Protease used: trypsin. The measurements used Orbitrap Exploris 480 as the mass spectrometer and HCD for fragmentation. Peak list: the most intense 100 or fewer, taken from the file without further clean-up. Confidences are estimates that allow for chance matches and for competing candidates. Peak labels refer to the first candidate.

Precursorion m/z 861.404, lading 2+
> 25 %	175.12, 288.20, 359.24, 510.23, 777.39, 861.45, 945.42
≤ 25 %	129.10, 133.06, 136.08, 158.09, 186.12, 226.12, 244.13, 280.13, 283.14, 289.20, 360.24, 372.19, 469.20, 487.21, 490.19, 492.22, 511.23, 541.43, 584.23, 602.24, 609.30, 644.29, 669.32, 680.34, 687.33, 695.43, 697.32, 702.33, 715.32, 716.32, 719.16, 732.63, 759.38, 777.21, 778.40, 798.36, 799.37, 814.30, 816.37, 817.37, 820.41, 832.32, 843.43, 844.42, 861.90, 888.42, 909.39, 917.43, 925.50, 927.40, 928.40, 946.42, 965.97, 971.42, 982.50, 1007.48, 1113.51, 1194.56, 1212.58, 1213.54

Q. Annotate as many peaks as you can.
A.
777.39: y7
288.20: y2
175.12: y1
359.24: y3
510.23: y4
945.42: b9
715.32: b7
778.40: y7 isotope
602.24: b6
927.40: b9-H2O
487.21: b5
816.37: b8
609.30: y5
687.33: a7
1212.58: b12
946.42: b9 isotope
1194.56: b12-H2O
360.24: y3 isotope
888.42: y8-H2O
697.32: b7-H2O
1113.51: b11
289.20: y2 isotope
490.19: PAVC(triox)A internal
492.22: y4-H2O
798.36: b8-H2O
716.32: b7 isotope
917.43: a9
469.20: b5-H2O
372.19: b4
244.13: DK internal
680.34: y6
928.40: b9-H2O isotope
817.37: b8 isotope
584.23: b6-H2O
799.37: b8-H2O isotope
1007.48: y9
158.09: y1-NH3

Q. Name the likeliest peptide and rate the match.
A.
- AGDKDDITEPAVC(triox)ALR | highly likely, 90%

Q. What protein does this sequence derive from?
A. Junction plakoglobin (JUP, P14923), residues 445 to 460.

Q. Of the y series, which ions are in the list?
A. y1, y2, y3, y4, y5, y6, y7 and y9.

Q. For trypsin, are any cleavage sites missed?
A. 1 in total, after K4.